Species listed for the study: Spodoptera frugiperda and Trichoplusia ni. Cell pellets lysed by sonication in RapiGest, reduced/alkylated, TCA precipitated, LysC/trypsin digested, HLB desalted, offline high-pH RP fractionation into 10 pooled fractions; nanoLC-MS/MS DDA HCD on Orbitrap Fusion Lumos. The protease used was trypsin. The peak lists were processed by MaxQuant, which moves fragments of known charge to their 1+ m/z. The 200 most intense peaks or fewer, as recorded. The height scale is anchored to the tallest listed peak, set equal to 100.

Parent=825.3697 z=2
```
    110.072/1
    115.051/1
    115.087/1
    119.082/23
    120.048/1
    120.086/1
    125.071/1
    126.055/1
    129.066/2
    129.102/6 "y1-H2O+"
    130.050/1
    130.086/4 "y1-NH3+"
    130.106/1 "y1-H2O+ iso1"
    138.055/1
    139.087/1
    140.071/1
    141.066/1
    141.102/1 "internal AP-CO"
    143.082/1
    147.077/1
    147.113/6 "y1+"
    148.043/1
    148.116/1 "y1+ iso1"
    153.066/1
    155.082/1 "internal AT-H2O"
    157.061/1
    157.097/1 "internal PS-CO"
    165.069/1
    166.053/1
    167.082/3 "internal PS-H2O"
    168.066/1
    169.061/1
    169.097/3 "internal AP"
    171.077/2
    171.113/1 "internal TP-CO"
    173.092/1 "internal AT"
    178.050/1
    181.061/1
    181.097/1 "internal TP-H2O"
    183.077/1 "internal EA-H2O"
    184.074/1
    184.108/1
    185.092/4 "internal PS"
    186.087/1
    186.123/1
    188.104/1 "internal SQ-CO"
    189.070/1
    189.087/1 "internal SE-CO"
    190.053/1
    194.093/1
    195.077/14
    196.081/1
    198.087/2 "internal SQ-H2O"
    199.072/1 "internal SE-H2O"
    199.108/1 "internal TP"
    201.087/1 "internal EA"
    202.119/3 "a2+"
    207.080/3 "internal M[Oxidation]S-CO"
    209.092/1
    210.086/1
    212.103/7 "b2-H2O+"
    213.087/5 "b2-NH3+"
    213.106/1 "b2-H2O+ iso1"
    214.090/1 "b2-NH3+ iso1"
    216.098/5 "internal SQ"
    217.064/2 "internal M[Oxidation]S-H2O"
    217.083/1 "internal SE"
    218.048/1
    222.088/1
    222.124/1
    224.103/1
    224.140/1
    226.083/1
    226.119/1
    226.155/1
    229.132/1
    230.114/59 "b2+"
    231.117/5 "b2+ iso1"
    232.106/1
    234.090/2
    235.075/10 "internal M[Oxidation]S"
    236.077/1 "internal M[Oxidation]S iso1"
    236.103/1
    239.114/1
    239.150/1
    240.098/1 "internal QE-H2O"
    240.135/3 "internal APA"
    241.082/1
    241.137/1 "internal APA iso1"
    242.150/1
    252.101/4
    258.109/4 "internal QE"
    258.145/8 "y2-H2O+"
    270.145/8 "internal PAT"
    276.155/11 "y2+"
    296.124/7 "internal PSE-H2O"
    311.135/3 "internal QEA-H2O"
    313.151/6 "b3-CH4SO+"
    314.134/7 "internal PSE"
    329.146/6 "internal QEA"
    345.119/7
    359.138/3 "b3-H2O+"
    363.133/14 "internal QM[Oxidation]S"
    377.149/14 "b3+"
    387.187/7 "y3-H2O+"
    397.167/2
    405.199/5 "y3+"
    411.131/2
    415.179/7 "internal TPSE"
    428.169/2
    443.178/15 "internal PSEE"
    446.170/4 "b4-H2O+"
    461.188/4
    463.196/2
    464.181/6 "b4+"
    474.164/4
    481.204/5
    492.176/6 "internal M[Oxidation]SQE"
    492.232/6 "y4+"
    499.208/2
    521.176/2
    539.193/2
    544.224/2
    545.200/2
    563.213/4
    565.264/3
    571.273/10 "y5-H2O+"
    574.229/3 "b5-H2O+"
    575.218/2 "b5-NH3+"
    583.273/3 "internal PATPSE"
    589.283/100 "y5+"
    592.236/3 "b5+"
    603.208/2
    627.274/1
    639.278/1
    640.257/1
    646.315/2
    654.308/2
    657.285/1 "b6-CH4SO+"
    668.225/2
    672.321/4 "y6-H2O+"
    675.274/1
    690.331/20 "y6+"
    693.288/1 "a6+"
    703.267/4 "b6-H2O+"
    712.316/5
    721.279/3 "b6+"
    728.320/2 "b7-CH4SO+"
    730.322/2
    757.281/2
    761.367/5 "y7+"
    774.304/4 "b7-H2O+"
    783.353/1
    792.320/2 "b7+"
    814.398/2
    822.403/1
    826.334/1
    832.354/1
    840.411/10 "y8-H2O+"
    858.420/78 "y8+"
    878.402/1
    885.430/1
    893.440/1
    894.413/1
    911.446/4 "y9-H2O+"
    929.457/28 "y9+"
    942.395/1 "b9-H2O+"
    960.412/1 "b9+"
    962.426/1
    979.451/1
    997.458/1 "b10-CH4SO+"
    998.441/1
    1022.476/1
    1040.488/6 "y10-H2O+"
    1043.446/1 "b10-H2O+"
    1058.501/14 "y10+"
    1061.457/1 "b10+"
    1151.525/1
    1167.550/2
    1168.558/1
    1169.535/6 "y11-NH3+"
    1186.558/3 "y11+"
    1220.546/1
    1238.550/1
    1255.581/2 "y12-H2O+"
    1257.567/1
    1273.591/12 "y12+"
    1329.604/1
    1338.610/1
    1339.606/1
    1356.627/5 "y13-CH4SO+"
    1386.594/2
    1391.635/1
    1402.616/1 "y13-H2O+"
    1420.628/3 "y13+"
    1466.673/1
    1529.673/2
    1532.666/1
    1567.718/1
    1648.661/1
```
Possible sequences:
1. TQM[Oxidation]SQEAPATPSEEK: high, 99%
Explained intensity: 79%
Stretches of unproven order: T1-Q2